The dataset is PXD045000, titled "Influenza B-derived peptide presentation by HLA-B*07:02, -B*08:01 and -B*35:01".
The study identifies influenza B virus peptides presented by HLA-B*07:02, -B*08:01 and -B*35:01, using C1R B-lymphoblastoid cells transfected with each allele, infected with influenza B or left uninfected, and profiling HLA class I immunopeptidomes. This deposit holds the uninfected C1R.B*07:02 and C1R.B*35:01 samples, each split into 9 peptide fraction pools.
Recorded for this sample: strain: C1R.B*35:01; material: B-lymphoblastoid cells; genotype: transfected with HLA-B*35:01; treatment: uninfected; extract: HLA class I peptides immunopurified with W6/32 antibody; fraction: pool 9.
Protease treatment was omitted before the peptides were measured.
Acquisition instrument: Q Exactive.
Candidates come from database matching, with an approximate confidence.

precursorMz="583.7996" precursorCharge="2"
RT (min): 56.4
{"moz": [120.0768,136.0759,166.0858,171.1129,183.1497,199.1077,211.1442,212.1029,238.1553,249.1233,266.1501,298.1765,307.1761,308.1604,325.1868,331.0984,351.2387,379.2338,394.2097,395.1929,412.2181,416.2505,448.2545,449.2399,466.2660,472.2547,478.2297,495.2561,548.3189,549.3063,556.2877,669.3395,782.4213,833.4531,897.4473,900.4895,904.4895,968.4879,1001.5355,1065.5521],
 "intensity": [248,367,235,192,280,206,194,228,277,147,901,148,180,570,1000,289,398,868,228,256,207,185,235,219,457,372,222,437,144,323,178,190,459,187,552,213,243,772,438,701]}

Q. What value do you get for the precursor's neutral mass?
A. Multiplying (m/z − 1.00728) by 2 gives a neutral mass of 1165.585 Da.

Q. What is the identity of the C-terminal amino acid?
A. Methionine [M].

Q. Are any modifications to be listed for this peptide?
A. Yes (oxidation on M10).

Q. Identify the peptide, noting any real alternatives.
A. TPADIRSFLM[+15.9949]
Conf.: confident, 99%

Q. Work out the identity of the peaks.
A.
* 171.1129 = a2
* 199.1077 = b2
* 449.2399 = y4-CH4SO
* 472.2547 = int(DIRS)
* 669.3395 = y5
* 782.4213 = y6
* 833.4531 = y7-CH4SO
* 897.4473 = y7
* 904.4895 = y8-CH4SO
* 968.4879 = y8
* 1001.5355 = b9
* 1065.5521 = y9

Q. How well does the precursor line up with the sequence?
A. Computed m/z 583.7973, giving +3.9 ppm error.

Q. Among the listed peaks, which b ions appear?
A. b2 and b9.